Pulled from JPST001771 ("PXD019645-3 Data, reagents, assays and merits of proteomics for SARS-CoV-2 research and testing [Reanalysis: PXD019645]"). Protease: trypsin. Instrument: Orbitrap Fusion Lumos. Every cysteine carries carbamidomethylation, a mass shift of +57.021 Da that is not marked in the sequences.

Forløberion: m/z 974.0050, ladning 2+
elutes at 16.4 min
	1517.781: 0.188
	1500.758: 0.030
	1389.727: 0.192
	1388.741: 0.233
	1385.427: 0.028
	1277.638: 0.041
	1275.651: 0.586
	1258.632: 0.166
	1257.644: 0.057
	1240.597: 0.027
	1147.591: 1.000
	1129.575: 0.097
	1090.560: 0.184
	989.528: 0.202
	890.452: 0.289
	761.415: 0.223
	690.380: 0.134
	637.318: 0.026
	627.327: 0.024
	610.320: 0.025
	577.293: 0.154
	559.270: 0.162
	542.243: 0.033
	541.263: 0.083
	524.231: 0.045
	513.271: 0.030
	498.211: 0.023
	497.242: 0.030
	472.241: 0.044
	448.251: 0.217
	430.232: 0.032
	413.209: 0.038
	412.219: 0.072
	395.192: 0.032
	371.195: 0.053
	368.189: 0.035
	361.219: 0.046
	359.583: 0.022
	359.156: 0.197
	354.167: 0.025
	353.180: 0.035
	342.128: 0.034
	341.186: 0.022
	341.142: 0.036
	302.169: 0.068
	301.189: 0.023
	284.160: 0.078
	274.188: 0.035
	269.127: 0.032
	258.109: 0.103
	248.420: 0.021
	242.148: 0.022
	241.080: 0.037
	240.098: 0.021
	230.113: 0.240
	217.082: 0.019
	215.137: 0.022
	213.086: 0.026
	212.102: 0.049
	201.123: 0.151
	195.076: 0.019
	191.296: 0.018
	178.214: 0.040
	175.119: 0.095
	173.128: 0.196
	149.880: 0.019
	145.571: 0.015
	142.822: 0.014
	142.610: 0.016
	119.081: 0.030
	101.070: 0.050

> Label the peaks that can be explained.
101.07 [immonium Q], 173.13 [a2], 175.12 [y1], 201.12 [b2], 212.10 [internal TQ-H2O], 215.14 [internal LT], 217.08 [internal ES], 230.11 [internal TQ], 240.10 [internal QE-H2O], 242.15 [internal LQ], 258.11 [internal QE], 274.19 [y2], 284.16 [b3-H2O], 302.17 [b3], 353.18 [internal QEL-H2O], 359.16 [internal TQE], 361.22 [y3], 371.20 [internal QEL], 412.22 [b4-H2O], 413.21 [b4-NH3], 430.23 [b4], 448.25 [y4], 472.24 [internal LTQE], 541.26 [b5-H2O], 542.24 [b5-NH3], 559.27 [b5], 577.29 [y5], 690.38 [y6], 761.42 [y7], 890.45 [y8], 989.53 [y9], 1090.56 [y10], 1129.58 [y11-H2O], 1147.59 [y11], 1240.60 [b12-NH3], 1257.64 [b12], 1258.63 [y12-NH3], 1275.65 [y12], 1388.74 [y13], 1500.76 [y14-NH3], 1517.78 [y14]

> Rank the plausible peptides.
SLTQELQGTVEALESSVR, 0.99

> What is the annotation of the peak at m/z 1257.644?
For m/z 1257.644, the assignment is b12: the first 12 residues (SLTQELQGTVEA), charge 1+.

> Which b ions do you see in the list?
b2, b3, b4, b5 and b12.